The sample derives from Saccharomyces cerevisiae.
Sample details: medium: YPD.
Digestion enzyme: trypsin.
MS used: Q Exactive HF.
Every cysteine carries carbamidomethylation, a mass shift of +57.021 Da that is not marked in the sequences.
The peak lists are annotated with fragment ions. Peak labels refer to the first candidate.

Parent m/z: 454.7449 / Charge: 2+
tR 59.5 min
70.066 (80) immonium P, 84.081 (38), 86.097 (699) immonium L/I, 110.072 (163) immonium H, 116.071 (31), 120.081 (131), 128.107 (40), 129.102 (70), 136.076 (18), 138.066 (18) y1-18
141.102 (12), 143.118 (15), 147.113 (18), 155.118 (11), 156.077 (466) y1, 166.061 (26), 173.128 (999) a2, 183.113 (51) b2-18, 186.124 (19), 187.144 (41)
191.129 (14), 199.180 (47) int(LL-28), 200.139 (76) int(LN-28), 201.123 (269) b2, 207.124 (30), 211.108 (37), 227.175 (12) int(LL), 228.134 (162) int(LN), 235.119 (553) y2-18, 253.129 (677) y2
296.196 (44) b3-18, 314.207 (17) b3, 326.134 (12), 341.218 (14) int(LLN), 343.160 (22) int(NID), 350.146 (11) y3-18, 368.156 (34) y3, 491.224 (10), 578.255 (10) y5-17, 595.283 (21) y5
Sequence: SLLNIDPH (very likely, 95%)
PTMs: none
Intensity explained: 89%
Bond coverage: 5 of 7
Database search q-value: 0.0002
Protein: Eukaryotic translation initiation factor 3 subunit C (NIP1, P32497)
Position in protein: 383-390
Organism: Saccharomyces cerevisiae
Cleavage: one end was not made by the enzyme
Residues the ladder does not order: S1-L2, N4-I5